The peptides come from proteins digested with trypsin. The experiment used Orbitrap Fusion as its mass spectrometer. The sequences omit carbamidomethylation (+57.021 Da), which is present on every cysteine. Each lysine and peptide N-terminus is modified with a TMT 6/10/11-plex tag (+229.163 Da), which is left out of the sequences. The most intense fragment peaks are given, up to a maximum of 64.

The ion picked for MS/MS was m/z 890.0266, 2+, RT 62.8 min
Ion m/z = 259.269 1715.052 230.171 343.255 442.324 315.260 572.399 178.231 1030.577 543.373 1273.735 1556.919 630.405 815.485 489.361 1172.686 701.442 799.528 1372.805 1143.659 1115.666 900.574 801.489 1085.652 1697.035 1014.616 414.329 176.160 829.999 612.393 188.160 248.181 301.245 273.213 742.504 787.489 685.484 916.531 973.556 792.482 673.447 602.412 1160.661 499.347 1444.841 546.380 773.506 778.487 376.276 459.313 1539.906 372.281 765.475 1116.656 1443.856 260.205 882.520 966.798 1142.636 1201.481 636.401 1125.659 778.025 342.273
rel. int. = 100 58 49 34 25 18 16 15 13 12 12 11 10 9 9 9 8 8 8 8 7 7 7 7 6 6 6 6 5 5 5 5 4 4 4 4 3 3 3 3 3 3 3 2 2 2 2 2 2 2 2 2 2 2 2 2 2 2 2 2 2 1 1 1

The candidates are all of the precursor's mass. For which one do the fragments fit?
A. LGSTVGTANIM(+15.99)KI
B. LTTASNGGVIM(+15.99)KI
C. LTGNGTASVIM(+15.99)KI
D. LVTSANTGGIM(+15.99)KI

Answer: D

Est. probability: 99%
Ions assigned: 489.361 [y2], 636.401 [y3], 343.255 [b1], 442.324 [b2], 543.373 [b3], 630.405 [b4], 701.442 [b5], 815.485 [b6], 916.531 [b7], 973.556 [b8], 1030.577 [b9], 1143.659 [b10], 572.399 [y3-CH4SO], 685.484 [y4-CH4SO], 742.504 [y5-CH4SO], 799.528 [y6-CH4SO], 900.574 [y7-CH4SO], 1014.616 [y8-CH4SO], 1085.652 [y9-CH4SO], 1172.686 [y10-CH4SO], 1273.735 [y11-CH4SO], 1372.805 [y12-CH4SO], 612.393 [b4-H2O], 1125.659 [b10-H2O], 315.260 [a1], 414.329 [a2], 602.412 [a4], 673.447 [a5], 787.489 [a6], 1115.666 [a10], 230.171 [tag ion]